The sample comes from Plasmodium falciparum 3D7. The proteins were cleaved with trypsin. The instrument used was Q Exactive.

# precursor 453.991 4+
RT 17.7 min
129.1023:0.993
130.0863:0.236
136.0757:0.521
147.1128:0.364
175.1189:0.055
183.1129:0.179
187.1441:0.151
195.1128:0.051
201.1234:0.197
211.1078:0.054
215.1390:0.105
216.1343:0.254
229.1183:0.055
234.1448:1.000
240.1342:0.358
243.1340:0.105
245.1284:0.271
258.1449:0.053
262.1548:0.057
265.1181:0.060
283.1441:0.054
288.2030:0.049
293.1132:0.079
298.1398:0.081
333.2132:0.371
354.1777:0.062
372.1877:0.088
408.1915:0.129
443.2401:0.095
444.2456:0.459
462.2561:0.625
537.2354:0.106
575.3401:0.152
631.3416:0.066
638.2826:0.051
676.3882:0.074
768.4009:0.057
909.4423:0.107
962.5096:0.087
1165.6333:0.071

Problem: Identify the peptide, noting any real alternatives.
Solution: EKNTKPFYETIEVSK
Match confidence: 99%

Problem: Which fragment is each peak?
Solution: 147.1128 -> y_1 +K | 234.1448 -> y_2 +S | 333.2132 -> y_3 +V | 462.2561 -> y_4 +E | 575.3401 -> y_5 +I | 676.3882 -> y_6 +T | 258.1449 -> b_2 +EK | 372.1877 -> b_3 +N | 129.1023 -> y_1-18 | 130.0863 -> y_1-17 | 216.1343 -> y_2-18 | 444.2456 -> y_4-18 | 240.1342 -> b_2-18 | 354.1777 -> b_3-18 | 187.1441 -> TI-28 internal | 201.1234 -> EV-28 internal | 211.1078 -> EV-18 internal | 215.1390 -> TI internal | 229.1183 -> EV internal | 243.1340 -> IE internal | 245.1284 -> PF internal | 265.1181 -> YE-28 internal | 293.1132 -> YE internal | 408.1915 -> PFY internal | 537.2354 -> PFYE internal | 638.2826 -> PFYET internal | 136.0757 -> immonium Y

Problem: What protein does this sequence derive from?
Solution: 60S ribosomal protein L13 (PF3D7_0814000, Q8IAX6), residues 164 to 178.

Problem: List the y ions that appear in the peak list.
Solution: y1, y2, y3, y4, y5 and y6.

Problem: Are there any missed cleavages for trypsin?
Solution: missed=1; after K2.

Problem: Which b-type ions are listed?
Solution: b2 and b3.